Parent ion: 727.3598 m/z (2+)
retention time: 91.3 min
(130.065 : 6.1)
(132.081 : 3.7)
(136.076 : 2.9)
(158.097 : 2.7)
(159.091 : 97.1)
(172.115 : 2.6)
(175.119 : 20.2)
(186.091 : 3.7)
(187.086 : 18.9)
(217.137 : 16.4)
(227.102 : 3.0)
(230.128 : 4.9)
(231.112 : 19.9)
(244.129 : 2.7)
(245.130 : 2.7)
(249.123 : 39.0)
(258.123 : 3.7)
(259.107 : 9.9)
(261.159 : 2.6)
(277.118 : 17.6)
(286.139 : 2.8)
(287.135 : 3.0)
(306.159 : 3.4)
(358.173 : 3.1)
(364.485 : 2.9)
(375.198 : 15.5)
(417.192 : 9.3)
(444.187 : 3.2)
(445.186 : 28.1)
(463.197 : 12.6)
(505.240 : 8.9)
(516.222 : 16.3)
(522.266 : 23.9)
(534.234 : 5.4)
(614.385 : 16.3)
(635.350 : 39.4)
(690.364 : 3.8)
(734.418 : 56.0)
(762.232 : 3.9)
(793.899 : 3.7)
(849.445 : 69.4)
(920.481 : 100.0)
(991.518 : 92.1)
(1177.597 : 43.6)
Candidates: {"EFWAADVIFAER": "near certain, 99%"}
PTMs: none | Elemental formula: C69H96N16O19 | Theoretical neutral mass: 1452.7038 Da | Intensity explained: 85% | Backbone bonds with an ion: 9 of 11 | From protein: Histone-lysine N-methyltransferase Smyd1 (Smyd1, P97443) | Organism: Mus musculus | Neutral mass: 1452.705 Da | Residues the ladder does not order: E1-F2, A10-E11
Ion assignments: 159.091 -> imm. W, 175.119 -> y(1), 230.128 -> int. WA-CO, 249.123 -> a(2), 258.123 -> int. WA, 259.107 -> b(2)-H2O, 261.159 -> int. IF, 277.118 -> b(2), 286.139 -> int. ADV, 287.135 -> y(2)-NH3, 358.173 -> y(3)-NH3, 375.198 -> y(3), 444.187 -> int. WAAD, 445.186 -> b(3)-H2O, 463.197 -> b(3), 505.240 -> y(4)-NH3, 516.222 -> b(4)-H2O, 522.266 -> y(4), 534.234 -> b(4), 635.350 -> y(5), 734.418 -> y(6), 849.445 -> y(7), 920.481 -> y(8), 991.518 -> y(9), 1177.597 -> y(10)

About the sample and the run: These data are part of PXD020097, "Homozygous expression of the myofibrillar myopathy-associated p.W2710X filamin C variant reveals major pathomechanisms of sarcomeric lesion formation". Material from Mus musculus was analysed. The study examines homozygous knock-in mice carrying the myofibrillar myopathy-associated filamin C p.W2711X truncation to uncover mechanisms of sarcomeric lesion formation. Type I and type II fibers were laser-microdissected from soleus muscle of homozygous and wild-type mice and compared by label-free spectral-counting proteomics. Laser microdissection of type I and II soleus fiber sarcoplasm; formic acid lysis, reduction/alkylation, tryptic digestion; ~200 ng peptides on UltiMate 3000 nano LC coupled to Q Exactive, label-free DDA; Mascot search, spectral counting. Experimental condition: material: soleus muscle fiber sarcoplasm, laser-microdissected; extract: tryptic digest. Protease used: trypsin. Measurements were performed with Q Exactive as the instrument.